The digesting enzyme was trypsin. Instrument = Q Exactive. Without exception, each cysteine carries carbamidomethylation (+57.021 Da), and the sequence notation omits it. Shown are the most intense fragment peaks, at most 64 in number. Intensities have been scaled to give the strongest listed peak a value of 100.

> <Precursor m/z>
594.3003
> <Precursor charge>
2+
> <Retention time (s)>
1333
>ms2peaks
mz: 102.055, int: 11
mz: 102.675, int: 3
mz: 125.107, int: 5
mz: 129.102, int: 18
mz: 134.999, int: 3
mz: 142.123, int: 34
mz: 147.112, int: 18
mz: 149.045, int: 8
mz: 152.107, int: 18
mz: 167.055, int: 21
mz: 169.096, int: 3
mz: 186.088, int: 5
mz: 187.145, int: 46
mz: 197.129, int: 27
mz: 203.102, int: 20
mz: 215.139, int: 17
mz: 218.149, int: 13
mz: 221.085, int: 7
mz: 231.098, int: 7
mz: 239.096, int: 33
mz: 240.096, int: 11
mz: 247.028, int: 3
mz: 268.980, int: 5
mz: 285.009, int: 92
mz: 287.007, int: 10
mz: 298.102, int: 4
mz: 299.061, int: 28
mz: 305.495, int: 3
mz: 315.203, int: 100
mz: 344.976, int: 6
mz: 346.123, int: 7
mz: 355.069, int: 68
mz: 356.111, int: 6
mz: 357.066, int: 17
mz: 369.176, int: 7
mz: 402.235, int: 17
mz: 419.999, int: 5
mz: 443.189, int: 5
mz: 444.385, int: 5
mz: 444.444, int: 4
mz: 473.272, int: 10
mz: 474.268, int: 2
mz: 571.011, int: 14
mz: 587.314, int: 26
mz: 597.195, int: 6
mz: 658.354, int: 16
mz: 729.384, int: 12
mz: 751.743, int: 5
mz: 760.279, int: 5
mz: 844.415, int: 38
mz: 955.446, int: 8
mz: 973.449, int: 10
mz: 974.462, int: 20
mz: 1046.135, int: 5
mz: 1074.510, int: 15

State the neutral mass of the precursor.
A neutral mass of 1186.586 Da follows from (m/z − 1.00728) × 2.

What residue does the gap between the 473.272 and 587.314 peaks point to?
A gap of 114.042 fits asparagine (N), residue mass 114.043.

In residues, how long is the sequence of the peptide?
12 residues in total.

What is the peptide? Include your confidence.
{"LTEDAANASPAK": "99%"}

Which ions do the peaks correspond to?
315.203: y(3)+; 187.145: a(2)+; 844.415: y(9)+; 197.129: b(2)-H2O+; 587.314: y(6)+; 203.102: internal TE-CO; 147.112: y(1)+; 129.102: y(1)-H2O+; 402.235: y(4)+; 215.139: b(2)+; 658.354: y(7)+; 1074.510: y(11)+; 218.149: y(2)+; 729.384: y(8)+; 102.055: Imm-E; 973.449: y(10)+; 473.272: y(5)+; 955.446: y(10)-H2O+; 346.123: internal TED; 231.098: internal TE; 186.088: internal AN; 169.096: internal PA

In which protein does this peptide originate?
Phosphoglucomutase (FUT82_03595, A0AAE6IRY7, Treponema phagedenis), residues 363 to 374 (shared; other genes: 1).

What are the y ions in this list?
y1, y2, y3, y4, y5, y6, y7, y8, y9, y10 and y11.

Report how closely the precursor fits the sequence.
From the calculated m/z, 594.2988, an error of +2.6 ppm follows.